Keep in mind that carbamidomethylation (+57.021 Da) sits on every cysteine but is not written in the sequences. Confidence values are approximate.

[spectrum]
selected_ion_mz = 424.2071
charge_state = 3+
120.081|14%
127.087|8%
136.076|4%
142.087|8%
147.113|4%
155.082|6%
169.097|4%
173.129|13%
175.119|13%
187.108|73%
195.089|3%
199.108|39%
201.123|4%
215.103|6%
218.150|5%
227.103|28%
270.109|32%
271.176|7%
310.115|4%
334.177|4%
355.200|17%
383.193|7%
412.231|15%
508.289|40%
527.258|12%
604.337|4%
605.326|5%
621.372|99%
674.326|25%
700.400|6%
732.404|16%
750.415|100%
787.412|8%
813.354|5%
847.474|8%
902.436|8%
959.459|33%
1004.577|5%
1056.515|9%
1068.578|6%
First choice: DVPGDIFDGHAK
Reliability: firm
Elemental formula: C56H83N15O19 | Calculated monoisotopic mass: 1269.5990 Da | Matched intensity: 37% | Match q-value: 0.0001 | Protein's organism: Trichoplusia ni | Measured neutral mass: 1269.599 Da
Fragment assignments: {"a2+": 187.108, "y9+": 959.459, "internal PGD": 270.109, "y6+": 674.326, "y4+": 412.231, "F immonium": 120.081, "y5+": 527.258, "y10+": 1056.515, "y7+": 787.412, "y8+": 902.436, "internal PGDI": 383.193, "b2+": 215.103, "y2+": 218.150, "y2-NH3+": 201.123, "y1+": 147.113, "internal DGH": 310.115}

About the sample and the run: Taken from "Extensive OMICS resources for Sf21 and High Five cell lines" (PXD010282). Organisms in this study: Spodoptera frugiperda and Trichoplusia ni. Experimental condition: strain: High Five; material: cells; extract: tryptic peptides, high pH reversed-phase prefractionated; method: MaxQuant Andromeda peak list, HCD FTMS. The digest was prepared with trypsin. Note that fragments of known charge are reported as if singly charged.